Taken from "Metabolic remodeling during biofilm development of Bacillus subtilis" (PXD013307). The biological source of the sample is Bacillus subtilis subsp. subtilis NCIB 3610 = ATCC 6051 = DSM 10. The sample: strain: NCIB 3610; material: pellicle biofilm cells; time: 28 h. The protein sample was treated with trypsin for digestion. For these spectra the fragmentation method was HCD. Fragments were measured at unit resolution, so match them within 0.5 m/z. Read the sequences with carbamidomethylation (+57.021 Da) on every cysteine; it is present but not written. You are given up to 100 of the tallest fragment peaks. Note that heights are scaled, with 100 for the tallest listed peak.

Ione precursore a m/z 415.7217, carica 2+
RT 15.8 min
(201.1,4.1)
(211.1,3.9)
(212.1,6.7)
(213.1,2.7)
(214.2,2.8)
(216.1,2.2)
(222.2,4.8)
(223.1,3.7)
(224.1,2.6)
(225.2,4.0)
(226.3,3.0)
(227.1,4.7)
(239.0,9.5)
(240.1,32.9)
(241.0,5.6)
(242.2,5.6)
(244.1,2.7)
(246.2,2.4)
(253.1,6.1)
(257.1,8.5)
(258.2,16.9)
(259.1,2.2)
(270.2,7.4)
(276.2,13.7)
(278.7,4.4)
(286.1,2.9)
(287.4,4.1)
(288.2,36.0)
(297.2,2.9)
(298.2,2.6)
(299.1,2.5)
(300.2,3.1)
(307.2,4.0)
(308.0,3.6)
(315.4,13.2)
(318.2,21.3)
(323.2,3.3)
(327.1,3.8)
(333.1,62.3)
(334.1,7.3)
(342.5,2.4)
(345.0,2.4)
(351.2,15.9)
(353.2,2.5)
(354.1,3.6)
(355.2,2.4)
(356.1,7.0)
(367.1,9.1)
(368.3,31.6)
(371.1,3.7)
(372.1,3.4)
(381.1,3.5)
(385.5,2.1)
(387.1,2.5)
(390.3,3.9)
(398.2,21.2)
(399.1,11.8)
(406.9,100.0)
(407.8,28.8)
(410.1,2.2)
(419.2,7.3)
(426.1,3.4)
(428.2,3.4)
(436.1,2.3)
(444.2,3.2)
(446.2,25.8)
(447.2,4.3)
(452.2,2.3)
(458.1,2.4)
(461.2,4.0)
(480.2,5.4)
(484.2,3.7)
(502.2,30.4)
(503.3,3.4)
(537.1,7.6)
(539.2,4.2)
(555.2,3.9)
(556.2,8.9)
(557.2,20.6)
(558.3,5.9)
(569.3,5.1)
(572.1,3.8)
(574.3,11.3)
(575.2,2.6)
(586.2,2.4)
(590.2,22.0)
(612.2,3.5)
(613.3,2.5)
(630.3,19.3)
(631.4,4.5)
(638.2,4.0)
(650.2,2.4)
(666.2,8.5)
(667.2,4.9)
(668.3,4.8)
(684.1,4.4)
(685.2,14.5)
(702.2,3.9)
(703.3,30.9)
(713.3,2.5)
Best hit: QQQLGEK (high)
Modified residues: none
Mass error: -0.6 ppm
Backbone bonds with an ion: 4 of 6
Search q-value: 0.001
From protein: Cytidylate kinase (cmk, P38493)
Organism: Bacillus subtilis
Residues the ladder does not order: E6-K7
Interpreted peaks: {"y2": 276.2, "y3": 333.1, "y4": 446.2, "y5": 574.3, "b2": 257.1, "b5": 555.2, "y2-H2O": 258.2, "y5-H2O": 556.2, "y5-NH3": 557.2, "b2-H2O": 239.0, "b2-NH3": 240.1, "b3-H2O": 367.1, "b3-NH3": 368.3, "b6-H2O": 666.2, "parent-H2O++": 406.9, "y4 M+1": 447.2, "y5-NH3 M+1": 558.3, "y5 M+1": 575.2}